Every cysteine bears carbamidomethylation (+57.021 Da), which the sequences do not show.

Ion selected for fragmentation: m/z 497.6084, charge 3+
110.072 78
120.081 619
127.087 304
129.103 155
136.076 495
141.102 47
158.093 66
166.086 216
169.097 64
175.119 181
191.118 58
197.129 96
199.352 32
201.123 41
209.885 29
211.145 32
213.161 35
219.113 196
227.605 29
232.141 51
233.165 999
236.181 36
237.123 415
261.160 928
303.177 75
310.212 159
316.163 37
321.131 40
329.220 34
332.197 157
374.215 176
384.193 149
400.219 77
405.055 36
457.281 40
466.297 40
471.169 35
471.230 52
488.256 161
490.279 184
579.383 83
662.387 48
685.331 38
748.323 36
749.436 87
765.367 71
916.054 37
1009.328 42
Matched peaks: {"y1": 175.12, "y2": 232.14, "y3": 303.18, "y4": 374.22, "y5": 488.26, "y8": 765.37, "b2": 211.15, "b3": 310.21, "b6": 579.38, "y1-NH3": 158.09, "y5-NH3": 471.23, "immonium F": 120.08, "immonium Y": 136.08}
Putative IDs:
* LPVIVGFGGYNAAGR (confidence 0.99)
Molecular formula: C69H107N19O18 | Precursor error: -0.5 ppm | Organism: Pseudomonas aeruginosa | Precursor neutral mass: 1489.803 Da | Residues whose order the peaks leave open: L1-P2, I4-G6, G8-Y10

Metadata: Material from Pseudomonas aeruginosa BWHPSA046 was analysed. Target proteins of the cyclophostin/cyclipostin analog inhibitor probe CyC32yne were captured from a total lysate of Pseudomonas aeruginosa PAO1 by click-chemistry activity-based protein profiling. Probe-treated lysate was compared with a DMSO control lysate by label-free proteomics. Cleavage enzyme: trypsin. Data were collected on Q Exactive Plus. Processing: isotope clusters collapsed and converted to charge 1; other peaks left as measured.